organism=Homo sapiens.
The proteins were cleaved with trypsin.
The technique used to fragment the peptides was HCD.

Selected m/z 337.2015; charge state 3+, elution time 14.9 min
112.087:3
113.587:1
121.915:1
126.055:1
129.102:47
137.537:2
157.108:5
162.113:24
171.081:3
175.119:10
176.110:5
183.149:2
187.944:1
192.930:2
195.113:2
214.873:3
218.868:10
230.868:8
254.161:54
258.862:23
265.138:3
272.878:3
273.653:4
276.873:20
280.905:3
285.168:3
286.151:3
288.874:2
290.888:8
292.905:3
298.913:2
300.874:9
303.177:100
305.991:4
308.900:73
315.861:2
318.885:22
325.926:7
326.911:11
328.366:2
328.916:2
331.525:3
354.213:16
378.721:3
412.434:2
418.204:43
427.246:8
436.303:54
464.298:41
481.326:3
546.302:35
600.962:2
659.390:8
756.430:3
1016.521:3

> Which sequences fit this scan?
RPPLKDQR (prob. 0.99)

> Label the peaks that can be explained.
y2 at 303.177; b2 at 254.161; a4 at 436.303; y3 at 418.204; b4 at 464.298; y4 at 546.302; b6++ at 354.213; y1 at 175.119; y7++ at 427.246; b3++ at 176.110; y1-H2O at 157.108; y4++ at 273.653; y4-NH3++ at 265.138; y6 at 756.430; y6++ at 378.721; y2-NH3 at 286.151; y2-H2O at 285.168; imm(R-NH3) at 112.087; parent-NH3+++ at 331.525; internal-PP at 195.113

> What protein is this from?
Coiled-coil domain-containing protein 107 (CCDC107, Q8WV48), residues 51 to 58.

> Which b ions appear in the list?
b2, b3, b4 and b6.